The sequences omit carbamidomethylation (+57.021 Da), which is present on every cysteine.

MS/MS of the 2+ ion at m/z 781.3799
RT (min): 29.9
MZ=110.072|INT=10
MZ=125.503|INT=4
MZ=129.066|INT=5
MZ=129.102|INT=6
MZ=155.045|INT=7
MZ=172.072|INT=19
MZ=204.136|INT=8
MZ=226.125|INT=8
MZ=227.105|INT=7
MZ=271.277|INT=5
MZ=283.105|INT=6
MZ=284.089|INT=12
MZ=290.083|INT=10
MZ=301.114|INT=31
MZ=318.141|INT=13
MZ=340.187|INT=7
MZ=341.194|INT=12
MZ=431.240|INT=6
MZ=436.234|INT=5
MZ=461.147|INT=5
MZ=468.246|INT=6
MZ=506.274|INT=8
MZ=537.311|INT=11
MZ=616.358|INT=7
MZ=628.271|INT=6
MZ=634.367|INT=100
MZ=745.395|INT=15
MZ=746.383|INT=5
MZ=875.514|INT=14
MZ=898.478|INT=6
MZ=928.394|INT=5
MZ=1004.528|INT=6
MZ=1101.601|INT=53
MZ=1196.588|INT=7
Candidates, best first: {"GNECPELQPPVHGK": "99%"}
Modified residues: only the fixed ones | Elemental formula: C66H104N20O22S | Error: +6.3 ppm | Backbone bonds with an ion: 8 of 13 | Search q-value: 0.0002 | Source protein: Mannan-binding lectin serine protease 1 (MASP1, P48740) | Species: Homo sapiens | Observed mass: 1560.745 Da | Cleavage: one end was not made by the enzyme | Order taken from the database: G1-N2, P5-E6, L7-Q8, P10-V11, G13-K14
Peak assignments:
- 110.072: imm H
- 129.102: y1-H2O
- 155.045: b2-NH3
- 172.072: b2
- 204.136: y2
- 227.105: int PE
- 283.105: b3-H2O
- 284.089: b3-NH3
- 290.083: int EC
- 301.114: b3
- 340.187: int PEL
- 341.194: y3
- 431.240: int PPVH
- 461.147: b4
- 468.246: int PELQ
- 537.311: y5
- 634.367: y6
- 745.395: y7-NH3
- 875.514: y8
- 928.394: b8
- 1101.601: y10

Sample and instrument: Species sampled: Homo sapiens. Proteins adsorbed to used hemodialysis filter membranes from end-stage renal disease patients were eluted with a chaotropic buffer and characterised by shotgun proteomics to define a core membrane-bound proteome. The design covers inter-patient variability (one dialyzer per patient, helixone versus standard polysulfone membranes) and intra-patient stability (four dialyzers of one patient over 10 days). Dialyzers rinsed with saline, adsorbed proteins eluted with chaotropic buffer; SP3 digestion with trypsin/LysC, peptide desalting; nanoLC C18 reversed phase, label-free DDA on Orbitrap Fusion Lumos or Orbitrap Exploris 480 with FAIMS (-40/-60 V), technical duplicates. Protein cleavage by trypsin. The fragments were produced by HCD.